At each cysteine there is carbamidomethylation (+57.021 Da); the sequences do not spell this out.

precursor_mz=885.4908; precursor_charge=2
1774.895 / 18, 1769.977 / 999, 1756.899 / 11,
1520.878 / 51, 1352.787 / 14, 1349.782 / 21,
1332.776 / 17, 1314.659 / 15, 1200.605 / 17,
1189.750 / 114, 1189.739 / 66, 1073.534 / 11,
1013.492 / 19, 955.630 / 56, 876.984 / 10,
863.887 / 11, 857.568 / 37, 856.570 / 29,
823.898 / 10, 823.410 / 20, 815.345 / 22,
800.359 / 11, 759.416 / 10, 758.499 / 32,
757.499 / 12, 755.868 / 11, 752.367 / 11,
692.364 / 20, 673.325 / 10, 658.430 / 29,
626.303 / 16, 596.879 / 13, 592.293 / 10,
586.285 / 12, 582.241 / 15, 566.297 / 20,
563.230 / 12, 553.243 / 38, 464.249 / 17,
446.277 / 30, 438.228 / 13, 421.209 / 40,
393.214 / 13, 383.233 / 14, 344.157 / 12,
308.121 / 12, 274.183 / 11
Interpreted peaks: 274.183 [y2 +VR], 446.277 [y4 +AT], 658.430 [y6 +LV], 757.499 [y7 +V], 856.570 [y8 +V], 955.630 [y9 +V], 1189.739 [y11 +PH], 1349.782 [y12 +C], 308.121 [b3 +YSG], 421.209 [b4 +L], 815.345 [b7 +CPH], 1013.492 [b9 +VV], 563.230 [b5-H2O], 393.214 [a4], 876.984 [p-NH3++], 1769.977 [p]
Best hit: YSGLCPHVVVLVATVR (99%)
Mods: only the fixed ones | Mass error: +0.7 ppm | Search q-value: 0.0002 | Protein's organism: Homo sapiens | Precursor neutral mass: 1768.967 Da | Order taken from the database: Y1-G3, P6-H7, L11-V12, A13-T14, V15-R16

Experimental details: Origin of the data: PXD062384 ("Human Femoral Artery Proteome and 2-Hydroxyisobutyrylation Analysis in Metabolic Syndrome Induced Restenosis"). Species sampled: Homo sapiens. Proteins were cut into peptides with trypsin. Mass spectrometer used: timsTOF Pro. These are deconvoluted peaks, so an ion of higher charge, the precursor included, can appear at its 1+ m/z.